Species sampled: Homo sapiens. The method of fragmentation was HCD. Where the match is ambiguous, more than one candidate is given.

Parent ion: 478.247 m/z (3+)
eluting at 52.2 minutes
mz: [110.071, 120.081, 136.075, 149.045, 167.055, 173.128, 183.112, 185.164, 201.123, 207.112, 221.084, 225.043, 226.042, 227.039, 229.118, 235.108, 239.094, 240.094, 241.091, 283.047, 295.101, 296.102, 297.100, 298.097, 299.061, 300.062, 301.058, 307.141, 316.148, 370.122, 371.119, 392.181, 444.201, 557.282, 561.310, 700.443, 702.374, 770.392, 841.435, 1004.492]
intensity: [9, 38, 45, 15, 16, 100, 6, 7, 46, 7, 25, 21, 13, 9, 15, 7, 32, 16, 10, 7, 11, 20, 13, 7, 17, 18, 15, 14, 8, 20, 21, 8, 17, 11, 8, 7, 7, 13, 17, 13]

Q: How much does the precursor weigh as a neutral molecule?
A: A neutral mass of 1431.719 Da follows from (m/z − 1.00728) × 3.

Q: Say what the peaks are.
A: a2 173.128; b2 201.123; imm(Y) 136.075; y3 444.201; y7 841.435; int. LD 229.118; y2 307.141; y6 770.392; y8 1004.492; y4 557.282; imm(H) 110.071; b3 316.148; int. DLY 392.181; int. HC[Carbamidomethyl] 298.097; int. YA 235.108; int. YA-CO 207.112; b2-H2O 183.112

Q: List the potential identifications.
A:
1) SLDLYANVIHC[Carbamidomethyl]K (very high)

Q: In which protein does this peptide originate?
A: Isocitrate dehydrogenase [NAD] subunit gamma, mitochondrial (IDH3G, P51553), residues 138 to 149.

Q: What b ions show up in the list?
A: b2 and b3.

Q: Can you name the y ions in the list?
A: y2, y3, y4, y6, y7 and y8.